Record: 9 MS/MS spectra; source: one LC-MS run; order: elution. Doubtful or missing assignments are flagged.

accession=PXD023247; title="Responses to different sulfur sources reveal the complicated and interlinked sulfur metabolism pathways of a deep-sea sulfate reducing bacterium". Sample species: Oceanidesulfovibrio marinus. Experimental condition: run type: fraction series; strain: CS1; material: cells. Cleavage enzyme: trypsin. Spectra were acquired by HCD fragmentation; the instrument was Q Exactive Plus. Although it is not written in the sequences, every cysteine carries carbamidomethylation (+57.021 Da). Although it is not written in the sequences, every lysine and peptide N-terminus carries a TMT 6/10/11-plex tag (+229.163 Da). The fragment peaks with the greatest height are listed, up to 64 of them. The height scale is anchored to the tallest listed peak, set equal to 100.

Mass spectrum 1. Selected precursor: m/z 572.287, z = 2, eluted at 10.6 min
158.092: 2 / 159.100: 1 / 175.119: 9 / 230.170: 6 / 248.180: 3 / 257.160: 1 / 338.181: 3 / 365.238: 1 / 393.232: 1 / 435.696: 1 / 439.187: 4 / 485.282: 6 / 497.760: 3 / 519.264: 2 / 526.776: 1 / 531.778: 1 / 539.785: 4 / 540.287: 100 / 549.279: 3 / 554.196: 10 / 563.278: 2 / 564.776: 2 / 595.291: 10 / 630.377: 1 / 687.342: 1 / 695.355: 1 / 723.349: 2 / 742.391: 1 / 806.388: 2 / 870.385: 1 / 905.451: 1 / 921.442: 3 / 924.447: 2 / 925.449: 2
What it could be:
  YSDQM[+15.9949]VR - 99%
Chemical formula: C45[13C]4H79N12[15N]O16S | Calculated mass: 1142.5593 Da | Cleavages seen: 5 of 6
Interpreted peaks:
158.092: 2 [y1-17] / 159.100: 1 [none] / 175.119: 9 [y1] / 230.170: 6 [intact tag] / 248.180: 3 [none] / 257.160: 1 [y2-17] / 338.181: 3 [none] / 365.238: 1 [a1] / 393.232: 1 [b1] / 435.696: 1 [none] / 439.187: 4 [none] / 485.282: 6 [y4-64] / 497.760: 3 [none] / 519.264: 2 [none] / 526.776: 1 [none] / 531.778: 1 [none] / 539.785: 4 [none] / 540.287: 100 [prec-64^2] / 549.279: 3 [y4] / 554.196: 10 [none] / 563.278: 2 [prec-18^2] / 564.776: 2 [none] / 595.291: 10 [b3] / 630.377: 1 [none] / 687.342: 1 [y6-64] / 695.355: 1 [a4] / 723.349: 2 [b4] / 742.391: 1 [none] / 806.388: 2 [b5-64] / 870.385: 1 [b5] / 905.451: 1 [b6-64] / 921.442: 3 [none] / 924.447: 2 [none] / 925.449: 2 [none]

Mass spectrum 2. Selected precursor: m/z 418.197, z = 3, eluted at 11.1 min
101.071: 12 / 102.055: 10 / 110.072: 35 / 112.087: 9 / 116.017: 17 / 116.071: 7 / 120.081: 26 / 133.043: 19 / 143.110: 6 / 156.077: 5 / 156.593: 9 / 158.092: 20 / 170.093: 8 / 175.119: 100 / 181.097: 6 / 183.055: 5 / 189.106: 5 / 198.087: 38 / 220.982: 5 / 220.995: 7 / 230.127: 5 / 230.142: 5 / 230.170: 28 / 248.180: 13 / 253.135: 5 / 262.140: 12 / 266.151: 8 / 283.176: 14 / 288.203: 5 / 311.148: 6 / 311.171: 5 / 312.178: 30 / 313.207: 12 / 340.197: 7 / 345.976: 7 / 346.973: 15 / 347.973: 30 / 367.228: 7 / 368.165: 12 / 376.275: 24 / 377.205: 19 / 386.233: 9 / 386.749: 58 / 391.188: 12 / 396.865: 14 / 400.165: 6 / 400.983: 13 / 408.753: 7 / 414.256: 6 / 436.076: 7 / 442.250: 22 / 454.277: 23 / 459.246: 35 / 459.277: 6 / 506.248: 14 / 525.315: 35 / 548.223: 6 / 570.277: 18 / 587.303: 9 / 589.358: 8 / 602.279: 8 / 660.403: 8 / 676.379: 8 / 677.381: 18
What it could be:
  M[+15.9949]ECQFHR - 99%
Chemical formula: C49[13C]4H82N15[15N]O15S2 | Calculated mass: 1251.5692 Da | Cleavages seen: 6 of 6
Interpreted peaks:
101.071: 12 [imm. Q] / 102.055: 10 [imm. E] / 110.072: 35 [imm. H] / 112.087: 9 [imm. R-17] / 116.017: 17 [none] / 116.071: 7 [none] / 120.081: 26 [imm. F] / 133.043: 19 [imm. C(cam)] / 143.110: 6 [none] / 156.077: 5 [none] / 156.593: 9 [y2^2] / 158.092: 20 [y1-17] / 170.093: 8 [none] / 175.119: 100 [y1] / 181.097: 6 [none] / 183.055: 5 [none] / 189.106: 5 [none] / 198.087: 38 [none] / 220.982: 5 [none] / 220.995: 7 [none] / 230.127: 5 [y3^2] / 230.142: 5 [none] / 230.170: 28 [intact tag] / 248.180: 13 [none] / 253.135: 5 [none] / 262.140: 12 [none] / 266.151: 8 [none] / 283.176: 14 [none] / 288.203: 5 [none] / 311.148: 6 [none] / 311.171: 5 [none] / 312.178: 30 [y2] / 313.207: 12 [none] / 340.197: 7 [none] / 345.976: 7 [none] / 346.973: 15 [none] / 347.973: 30 [none] / 367.228: 7 [none] / 368.165: 12 [none] / 376.275: 24 [none] / 377.205: 19 [b1] / 386.233: 9 [none] / 386.749: 58 [none] / 391.188: 12 [none] / 396.865: 14 [prec-64^3] / 400.165: 6 [none] / 400.983: 13 [none] / 408.753: 7 [none] / 414.256: 6 [none] / 436.076: 7 [none] / 442.250: 22 [b2-64] / 454.277: 23 [none] / 459.246: 35 [y3] / 459.277: 6 [none] / 506.248: 14 [b2] / 525.315: 35 [none] / 548.223: 6 [none] / 570.277: 18 [y4-17] / 587.303: 9 [y4] / 589.358: 8 [none] / 602.279: 8 [b3-64] / 660.403: 8 [none] / 676.379: 8 [none] / 677.381: 18 [none]

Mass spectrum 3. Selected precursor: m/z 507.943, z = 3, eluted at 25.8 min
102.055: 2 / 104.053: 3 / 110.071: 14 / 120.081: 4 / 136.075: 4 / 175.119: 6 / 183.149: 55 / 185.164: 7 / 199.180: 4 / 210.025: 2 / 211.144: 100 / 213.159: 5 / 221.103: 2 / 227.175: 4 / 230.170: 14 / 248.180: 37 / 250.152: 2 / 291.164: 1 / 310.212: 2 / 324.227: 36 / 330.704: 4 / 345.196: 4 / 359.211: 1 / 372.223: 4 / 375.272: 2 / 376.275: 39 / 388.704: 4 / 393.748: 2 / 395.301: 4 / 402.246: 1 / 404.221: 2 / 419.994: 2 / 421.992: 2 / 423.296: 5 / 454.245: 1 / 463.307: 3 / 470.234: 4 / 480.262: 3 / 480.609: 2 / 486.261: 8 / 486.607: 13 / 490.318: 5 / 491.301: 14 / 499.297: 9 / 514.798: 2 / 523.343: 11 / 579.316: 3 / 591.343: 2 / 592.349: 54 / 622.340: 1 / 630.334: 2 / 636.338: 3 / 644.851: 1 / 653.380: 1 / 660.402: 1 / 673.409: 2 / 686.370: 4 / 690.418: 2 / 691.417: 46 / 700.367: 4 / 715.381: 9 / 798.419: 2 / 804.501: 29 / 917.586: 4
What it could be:
  ELAGDM[+15.9949]HFK - 90%
Chemical formula: C62[13C]8H110N14[15N]2O19S | Calculated mass: 1520.8063 Da | Cleavages seen: 5 of 8
Interpreted peaks:
102.055: 2 [imm. E] / 104.053: 3 [imm. M] / 110.071: 14 [imm. H] / 120.081: 4 [imm. F] / 136.075: 4 [none] / 175.119: 6 [none] / 183.149: 55 [none] / 185.164: 7 [none] / 199.180: 4 [none] / 210.025: 2 [none] / 211.144: 100 [none] / 213.159: 5 [none] / 221.103: 2 [none] / 227.175: 4 [none] / 230.170: 14 [intact tag] / 248.180: 37 [none] / 250.152: 2 [none] / 291.164: 1 [none] / 310.212: 2 [none] / 324.227: 36 [none] / 330.704: 4 [y3^2] / 345.196: 4 [none] / 359.211: 1 [b1] / 372.223: 4 [y4-64^2] / 375.272: 2 [none] / 376.275: 39 [y1] / 388.704: 4 [none] / 393.748: 2 [none] / 395.301: 4 [none] / 402.246: 1 [none] / 404.221: 2 [y4^2] / 419.994: 2 [none] / 421.992: 2 [none] / 423.296: 5 [none] / 454.245: 1 [none] / 463.307: 3 [none] / 470.234: 4 [none] / 480.262: 3 [none] / 480.609: 2 [none] / 486.261: 8 [none] / 486.607: 13 [prec-64^3] / 490.318: 5 [none] / 491.301: 14 [none] / 499.297: 9 [none] / 514.798: 2 [none] / 523.343: 11 [y2] / 579.316: 3 [none] / 591.343: 2 [none] / 592.349: 54 [none] / 622.340: 1 [none] / 630.334: 2 [none] / 636.338: 3 [none] / 644.851: 1 [none] / 653.380: 1 [none] / 660.402: 1 [y3] / 673.409: 2 [none] / 686.370: 4 [none] / 690.418: 2 [none] / 691.417: 46 [none] / 700.367: 4 [none] / 715.381: 9 [b5] / 798.419: 2 [b6-64] / 804.501: 29 [none] / 917.586: 4 [none]

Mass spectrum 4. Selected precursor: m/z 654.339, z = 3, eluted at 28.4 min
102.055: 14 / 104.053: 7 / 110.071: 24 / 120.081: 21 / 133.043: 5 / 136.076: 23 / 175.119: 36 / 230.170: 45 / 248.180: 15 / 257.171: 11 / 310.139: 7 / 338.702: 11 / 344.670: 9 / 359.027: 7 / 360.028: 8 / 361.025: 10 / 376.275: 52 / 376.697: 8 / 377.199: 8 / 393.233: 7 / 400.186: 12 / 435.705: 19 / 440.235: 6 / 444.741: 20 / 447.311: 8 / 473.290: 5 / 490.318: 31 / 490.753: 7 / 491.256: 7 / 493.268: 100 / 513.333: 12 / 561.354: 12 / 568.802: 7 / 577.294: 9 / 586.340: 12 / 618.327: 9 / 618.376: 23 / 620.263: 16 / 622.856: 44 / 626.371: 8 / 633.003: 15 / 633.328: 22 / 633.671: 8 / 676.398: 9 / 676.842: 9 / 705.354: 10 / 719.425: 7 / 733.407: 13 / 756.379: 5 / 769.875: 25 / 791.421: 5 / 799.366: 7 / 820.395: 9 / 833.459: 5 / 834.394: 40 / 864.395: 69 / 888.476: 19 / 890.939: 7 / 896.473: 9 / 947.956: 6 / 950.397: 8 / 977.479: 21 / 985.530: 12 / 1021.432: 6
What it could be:
  VQEFYVEM[+15.9949]LHQHR - 95%
Chemical formula: C85[13C]4H134N23[15N]O24S | Calculated mass: 1959.9828 Da | Cleavages seen: 6 of 12
Interpreted peaks:
102.055: 14 [imm. E] / 104.053: 7 [imm. M] / 110.071: 24 [imm. H] / 120.081: 21 [imm. F] / 133.043: 5 [none] / 136.076: 23 [imm. Y] / 175.119: 36 [y1] / 230.170: 45 [intact tag] / 248.180: 15 [none] / 257.171: 11 [none] / 310.139: 7 [none] / 338.702: 11 [none] / 344.670: 9 [none] / 359.027: 7 [none] / 360.028: 8 [none] / 361.025: 10 [none] / 376.275: 52 [none] / 376.697: 8 [none] / 377.199: 8 [none] / 393.233: 7 [none] / 400.186: 12 [none] / 435.705: 19 [none] / 440.235: 6 [y3] / 444.741: 20 [none] / 447.311: 8 [none] / 473.290: 5 [none] / 490.318: 31 [none] / 490.753: 7 [none] / 491.256: 7 [none] / 493.268: 100 [none] / 513.333: 12 [none] / 561.354: 12 [none] / 568.802: 7 [none] / 577.294: 9 [y4] / 586.340: 12 [b3] / 618.327: 9 [none] / 618.376: 23 [none] / 620.263: 16 [none] / 622.856: 44 [none] / 626.371: 8 [none] / 633.003: 15 [prec-64^3] / 633.328: 22 [none] / 633.671: 8 [none] / 676.398: 9 [none] / 676.842: 9 [none] / 705.354: 10 [none] / 719.425: 7 [none] / 733.407: 13 [b4] / 756.379: 5 [none] / 769.875: 25 [none] / 791.421: 5 [none] / 799.366: 7 [none] / 820.395: 9 [none] / 833.459: 5 [none] / 834.394: 40 [none] / 864.395: 69 [none] / 888.476: 19 [none] / 890.939: 7 [none] / 896.473: 9 [b5] / 947.956: 6 [none] / 950.397: 8 [none] / 977.479: 21 [none] / 985.530: 12 [none] / 1021.432: 6 [none]

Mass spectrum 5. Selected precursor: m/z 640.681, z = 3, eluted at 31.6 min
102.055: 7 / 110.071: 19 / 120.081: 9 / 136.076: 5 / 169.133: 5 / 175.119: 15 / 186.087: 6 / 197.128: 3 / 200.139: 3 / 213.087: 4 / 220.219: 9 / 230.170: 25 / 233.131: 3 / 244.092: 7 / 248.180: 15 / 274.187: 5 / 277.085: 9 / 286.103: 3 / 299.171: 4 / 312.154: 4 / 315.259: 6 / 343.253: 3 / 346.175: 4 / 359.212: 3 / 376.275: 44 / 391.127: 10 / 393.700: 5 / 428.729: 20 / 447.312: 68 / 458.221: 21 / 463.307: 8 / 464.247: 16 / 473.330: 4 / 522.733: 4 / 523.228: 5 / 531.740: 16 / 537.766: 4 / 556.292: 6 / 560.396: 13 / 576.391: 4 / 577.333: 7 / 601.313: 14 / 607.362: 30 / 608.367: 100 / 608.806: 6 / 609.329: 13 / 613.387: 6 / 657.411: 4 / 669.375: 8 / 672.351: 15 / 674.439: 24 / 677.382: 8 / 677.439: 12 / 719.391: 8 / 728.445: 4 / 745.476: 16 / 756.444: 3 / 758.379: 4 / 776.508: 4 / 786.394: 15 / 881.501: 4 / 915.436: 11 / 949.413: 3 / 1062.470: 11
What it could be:
  NAGEANEM[+15.9949]IANIAK - 99%
Chemical formula: C75[13C]8H140N20[15N]2O27S | Calculated mass: 1919.0188 Da | Cleavages seen: 10 of 13
Interpreted peaks:
102.055: 7 [imm. E] / 110.071: 19 [none] / 120.081: 9 [none] / 136.076: 5 [none] / 169.133: 5 [none] / 175.119: 15 [none] / 186.087: 6 [none] / 197.128: 3 [none] / 200.139: 3 [none] / 213.087: 4 [none] / 220.219: 9 [none] / 230.170: 25 [intact tag] / 233.131: 3 [none] / 244.092: 7 [none] / 248.180: 15 [none] / 274.187: 5 [none] / 277.085: 9 [none] / 286.103: 3 [none] / 299.171: 4 [int(IAN)] / 312.154: 4 [none] / 315.259: 6 [none] / 343.253: 3 [none] / 346.175: 4 [none] / 359.212: 3 [none] / 376.275: 44 [y1] / 391.127: 10 [int(NEM[+15.9949])] / 393.700: 5 [none] / 428.729: 20 [none] / 447.312: 68 [y2] / 458.221: 21 [none] / 463.307: 8 [none] / 464.247: 16 [none] / 473.330: 4 [none] / 522.733: 4 [none] / 523.228: 5 [none] / 531.740: 16 [none] / 537.766: 4 [none] / 556.292: 6 [none] / 560.396: 13 [y3] / 576.391: 4 [none] / 577.333: 7 [none] / 601.313: 14 [b4] / 607.362: 30 [none] / 608.367: 100 [none] / 608.806: 6 [none] / 609.329: 13 [none] / 613.387: 6 [none] / 657.411: 4 [y4-17] / 669.375: 8 [none] / 672.351: 15 [b5] / 674.439: 24 [y4] / 677.382: 8 [none] / 677.439: 12 [none] / 719.391: 8 [none] / 728.445: 4 [y5-17] / 745.476: 16 [y5] / 756.444: 3 [none] / 758.379: 4 [none] / 776.508: 4 [none] / 786.394: 15 [b6] / 881.501: 4 [none] / 915.436: 11 [b7] / 949.413: 3 [none] / 1062.470: 11 [b8]

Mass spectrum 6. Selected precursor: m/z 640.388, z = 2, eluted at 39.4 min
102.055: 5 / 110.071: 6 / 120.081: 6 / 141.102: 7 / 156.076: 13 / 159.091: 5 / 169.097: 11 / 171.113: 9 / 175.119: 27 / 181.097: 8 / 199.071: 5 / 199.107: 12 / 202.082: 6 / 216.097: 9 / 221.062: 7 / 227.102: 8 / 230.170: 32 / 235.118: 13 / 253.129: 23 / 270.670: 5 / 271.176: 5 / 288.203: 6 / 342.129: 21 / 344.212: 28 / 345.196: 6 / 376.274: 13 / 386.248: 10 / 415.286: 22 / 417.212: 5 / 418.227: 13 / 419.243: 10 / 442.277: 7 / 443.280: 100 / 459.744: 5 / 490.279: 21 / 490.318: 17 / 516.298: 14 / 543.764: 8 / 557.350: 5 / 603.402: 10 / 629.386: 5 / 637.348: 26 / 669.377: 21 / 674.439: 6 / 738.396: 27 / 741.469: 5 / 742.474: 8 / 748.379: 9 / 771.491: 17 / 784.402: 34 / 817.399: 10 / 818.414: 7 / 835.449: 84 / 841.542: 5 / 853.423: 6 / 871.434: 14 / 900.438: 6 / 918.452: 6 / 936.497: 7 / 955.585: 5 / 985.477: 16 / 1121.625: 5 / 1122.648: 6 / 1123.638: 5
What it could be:
  ELEVFGK - 60%
Interpreted peaks:
102.055: 5 [imm. E] / 110.071: 6 [none] / 120.081: 6 [imm. F] / 141.102: 7 [none] / 156.076: 13 [none] / 159.091: 5 [none] / 169.097: 11 [none] / 171.113: 9 [none] / 175.119: 27 [none] / 181.097: 8 [none] / 199.071: 5 [none] / 199.107: 12 [none] / 202.082: 6 [none] / 216.097: 9 [none] / 221.062: 7 [none] / 227.102: 8 [none] / 230.170: 32 [intact tag] / 235.118: 13 [none] / 253.129: 23 [none] / 270.670: 5 [none] / 271.176: 5 [none] / 288.203: 6 [none] / 342.129: 21 [none] / 344.212: 28 [none] / 345.196: 6 [none] / 376.274: 13 [y1] / 386.248: 10 [none] / 415.286: 22 [y2-18] / 417.212: 5 [none] / 418.227: 13 [none] / 419.243: 10 [none] / 442.277: 7 [none] / 443.280: 100 [none] / 459.744: 5 [none] / 490.279: 21 [none] / 490.318: 17 [none] / 516.298: 14 [none] / 543.764: 8 [none] / 557.350: 5 [none] / 603.402: 10 [none] / 629.386: 5 [none] / 637.348: 26 [none] / 669.377: 21 [none] / 674.439: 6 [none] / 738.396: 27 [none] / 741.469: 5 [none] / 742.474: 8 [none] / 748.379: 9 [none] / 771.491: 17 [none] / 784.402: 34 [none] / 817.399: 10 [none] / 818.414: 7 [none] / 835.449: 84 [none] / 841.542: 5 [none] / 853.423: 6 [none] / 871.434: 14 [none] / 900.438: 6 [none] / 918.452: 6 [none] / 936.497: 7 [none] / 955.585: 5 [none] / 985.477: 16 [none] / 1121.625: 5 [none] / 1122.648: 6 [none] / 1123.638: 5 [none]
Probable second peptide in the scan: NVPEDSNTPTFAMLR [z=3] - y1 175.12, y2 288.20, y3 419.24, b2 443.28, y4 490.28, y5 637.35, b4 669.38, y6 738.40, b5 784.40, y7 835.45, b6 871.43, y8 936.50, b7 985.48

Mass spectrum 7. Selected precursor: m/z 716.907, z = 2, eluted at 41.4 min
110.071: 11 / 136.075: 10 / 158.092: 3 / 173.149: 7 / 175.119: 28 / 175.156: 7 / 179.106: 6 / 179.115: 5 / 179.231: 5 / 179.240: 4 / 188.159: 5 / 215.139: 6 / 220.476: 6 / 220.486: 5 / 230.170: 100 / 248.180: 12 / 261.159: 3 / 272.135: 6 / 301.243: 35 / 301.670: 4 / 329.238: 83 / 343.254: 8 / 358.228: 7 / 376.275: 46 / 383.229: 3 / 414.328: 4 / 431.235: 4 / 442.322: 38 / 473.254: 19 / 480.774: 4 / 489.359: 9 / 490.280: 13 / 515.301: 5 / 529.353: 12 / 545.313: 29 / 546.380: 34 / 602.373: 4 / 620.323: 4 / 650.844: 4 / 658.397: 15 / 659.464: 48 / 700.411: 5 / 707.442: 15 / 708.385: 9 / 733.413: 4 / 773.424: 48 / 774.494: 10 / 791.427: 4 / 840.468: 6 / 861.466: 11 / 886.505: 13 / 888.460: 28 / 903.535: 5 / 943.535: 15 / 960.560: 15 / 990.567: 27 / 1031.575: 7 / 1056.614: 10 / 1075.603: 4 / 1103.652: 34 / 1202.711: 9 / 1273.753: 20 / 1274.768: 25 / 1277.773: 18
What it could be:
  QDFLGAVALNR - 90%
Chemical formula: C61[13C]4H106N17[15N]O18 | Calculated mass: 1431.8037 Da | Cleavages seen: 7 of 10
Interpreted peaks:
110.071: 11 [none] / 136.075: 10 [none] / 158.092: 3 [y1-17] / 173.149: 7 [none] / 175.119: 28 [y1] / 175.156: 7 [none] / 179.106: 6 [none] / 179.115: 5 [none] / 179.231: 5 [none] / 179.240: 4 [none] / 188.159: 5 [none] / 215.139: 6 [none] / 220.476: 6 [none] / 220.486: 5 [none] / 230.170: 100 [intact tag] / 248.180: 12 [none] / 261.159: 3 [none] / 272.135: 6 [y2-17] / 301.243: 35 [none] / 301.670: 4 [none] / 329.238: 83 [none] / 343.254: 8 [none] / 358.228: 7 [b1] / 376.275: 46 [none] / 383.229: 3 [none] / 414.328: 4 [none] / 431.235: 4 [none] / 442.322: 38 [none] / 473.254: 19 [b2] / 480.774: 4 [none] / 489.359: 9 [none] / 490.280: 13 [none] / 515.301: 5 [none] / 529.353: 12 [none] / 545.313: 29 [none] / 546.380: 34 [none] / 602.373: 4 [none] / 620.323: 4 [b3] / 650.844: 4 [none] / 658.397: 15 [none] / 659.464: 48 [none] / 700.411: 5 [y7] / 707.442: 15 [none] / 708.385: 9 [prec-17^2] / 733.413: 4 [b4] / 773.424: 48 [none] / 774.494: 10 [none] / 791.427: 4 [none] / 840.468: 6 [none] / 861.466: 11 [b6] / 886.505: 13 [none] / 888.460: 28 [none] / 903.535: 5 [none] / 943.535: 15 [y9-17] / 960.560: 15 [y9] / 990.567: 27 [none] / 1031.575: 7 [b8] / 1056.614: 10 [none] / 1075.603: 4 [y10] / 1103.652: 34 [none] / 1202.711: 9 [none] / 1273.753: 20 [none] / 1274.768: 25 [none] / 1277.773: 18 [none]
Probable second peptide in the scan: VISEDIGLK [z=2] - y1 376.28, b2 442.32, y2 489.36, b3 529.35, y3 546.38, b4 658.40, y4 659.46, b5 773.42, y5 774.49, b6 886.51, y6 903.54, y7 990.57, b8 1056.61, y8 1103.65

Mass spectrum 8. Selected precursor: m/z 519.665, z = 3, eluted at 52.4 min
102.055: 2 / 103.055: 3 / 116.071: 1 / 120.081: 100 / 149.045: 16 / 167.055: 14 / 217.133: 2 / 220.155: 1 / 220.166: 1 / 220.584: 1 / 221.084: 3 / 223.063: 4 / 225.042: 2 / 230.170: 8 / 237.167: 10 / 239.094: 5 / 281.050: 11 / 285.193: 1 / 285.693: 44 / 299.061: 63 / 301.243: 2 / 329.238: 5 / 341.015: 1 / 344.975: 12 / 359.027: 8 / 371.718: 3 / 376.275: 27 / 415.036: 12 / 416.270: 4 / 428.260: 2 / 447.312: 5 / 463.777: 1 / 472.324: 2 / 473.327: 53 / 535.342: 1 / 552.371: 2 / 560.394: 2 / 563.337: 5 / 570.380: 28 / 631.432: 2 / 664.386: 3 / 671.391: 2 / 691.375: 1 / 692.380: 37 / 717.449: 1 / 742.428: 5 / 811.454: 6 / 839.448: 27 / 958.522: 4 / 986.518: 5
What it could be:
  VAAAEALAALAK - 90%
Chemical formula: C65[13C]8H127N15[15N]2O19 | Calculated mass: 1555.9703 Da | Cleavages seen: 7 of 11
Interpreted peaks:
102.055: 2 [imm. E] / 103.055: 3 [none] / 116.071: 1 [none] / 120.081: 100 [none] / 149.045: 16 [none] / 167.055: 14 [none] / 217.133: 2 [none] / 220.155: 1 [none] / 220.166: 1 [none] / 220.584: 1 [none] / 221.084: 3 [none] / 223.063: 4 [none] / 225.042: 2 [none] / 230.170: 8 [intact tag] / 237.167: 10 [none] / 239.094: 5 [none] / 281.050: 11 [none] / 285.193: 1 [none] / 285.693: 44 [none] / 299.061: 63 [none] / 301.243: 2 [a1] / 329.238: 5 [b1] / 341.015: 1 [none] / 344.975: 12 [none] / 359.027: 8 [none] / 371.718: 3 [none] / 376.275: 27 [y1] / 415.036: 12 [none] / 416.270: 4 [none] / 428.260: 2 [none] / 447.312: 5 [y2] / 463.777: 1 [none] / 472.324: 2 [none] / 473.327: 53 [none] / 535.342: 1 [none] / 552.371: 2 [none] / 560.394: 2 [y3] / 563.337: 5 [none] / 570.380: 28 [none] / 631.432: 2 [y4] / 664.386: 3 [none] / 671.391: 2 [b5] / 691.375: 1 [none] / 692.380: 37 [none] / 717.449: 1 [none] / 742.428: 5 [b6] / 811.454: 6 [none] / 839.448: 27 [none] / 958.522: 4 [none] / 986.518: 5 [none]

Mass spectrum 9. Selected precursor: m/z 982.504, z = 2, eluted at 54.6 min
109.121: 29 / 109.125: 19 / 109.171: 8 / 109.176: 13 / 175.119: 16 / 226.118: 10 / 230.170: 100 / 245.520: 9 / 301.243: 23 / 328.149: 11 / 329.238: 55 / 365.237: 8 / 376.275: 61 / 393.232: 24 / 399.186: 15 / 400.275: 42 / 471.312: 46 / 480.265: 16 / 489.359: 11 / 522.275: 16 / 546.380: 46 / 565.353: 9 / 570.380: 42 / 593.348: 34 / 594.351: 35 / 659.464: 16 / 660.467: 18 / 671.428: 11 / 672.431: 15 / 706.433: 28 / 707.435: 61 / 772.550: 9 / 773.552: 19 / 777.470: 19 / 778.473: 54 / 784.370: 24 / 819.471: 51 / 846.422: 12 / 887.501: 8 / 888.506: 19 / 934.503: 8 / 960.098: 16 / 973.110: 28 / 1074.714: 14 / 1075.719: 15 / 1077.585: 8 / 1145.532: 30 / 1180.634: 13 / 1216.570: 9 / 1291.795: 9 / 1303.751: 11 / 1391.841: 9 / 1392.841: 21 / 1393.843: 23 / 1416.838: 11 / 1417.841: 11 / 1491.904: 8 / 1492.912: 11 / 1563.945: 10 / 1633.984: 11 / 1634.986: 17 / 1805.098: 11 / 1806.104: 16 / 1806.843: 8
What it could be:
  YEFDFVDAPLVTYR - 90%
Chemical formula: C91[13C]4H135N18[15N]O26 | Calculated mass: 1962.9930 Da | Cleavages seen: 7 of 13
Interpreted peaks:
109.121: 29 [none] / 109.125: 19 [none] / 109.171: 8 [none] / 109.176: 13 [none] / 175.119: 16 [y1] / 226.118: 10 [none] / 230.170: 100 [intact tag] / 245.520: 9 [none] / 301.243: 23 [none] / 328.149: 11 [none] / 329.238: 55 [none] / 365.237: 8 [a1] / 376.275: 61 [none] / 393.232: 24 [b1] / 399.186: 15 [none] / 400.275: 42 [none] / 471.312: 46 [none] / 480.265: 16 [none] / 489.359: 11 [none] / 522.275: 16 [b2] / 546.380: 46 [none] / 565.353: 9 [none] / 570.380: 42 [none] / 593.348: 34 [none] / 594.351: 35 [none] / 659.464: 16 [none] / 660.467: 18 [none] / 671.428: 11 [none] / 672.431: 15 [none] / 706.433: 28 [none] / 707.435: 61 [none] / 772.550: 9 [none] / 773.552: 19 [none] / 777.470: 19 [none] / 778.473: 54 [none] / 784.370: 24 [b4] / 819.471: 51 [y7] / 846.422: 12 [none] / 887.501: 8 [none] / 888.506: 19 [none] / 934.503: 8 [y8] / 960.098: 16 [none] / 973.110: 28 [none] / 1074.714: 14 [none] / 1075.719: 15 [none] / 1077.585: 8 [none] / 1145.532: 30 [b7] / 1180.634: 13 [y10] / 1216.570: 9 [b8] / 1291.795: 9 [none] / 1303.751: 11 [none] / 1391.841: 9 [none] / 1392.841: 21 [none] / 1393.843: 23 [none] / 1416.838: 11 [none] / 1417.841: 11 [none] / 1491.904: 8 [none] / 1492.912: 11 [none] / 1563.945: 10 [none] / 1633.984: 11 [none] / 1634.986: 17 [none] / 1805.098: 11 [none] / 1806.104: 16 [none] / 1806.843: 8 [none]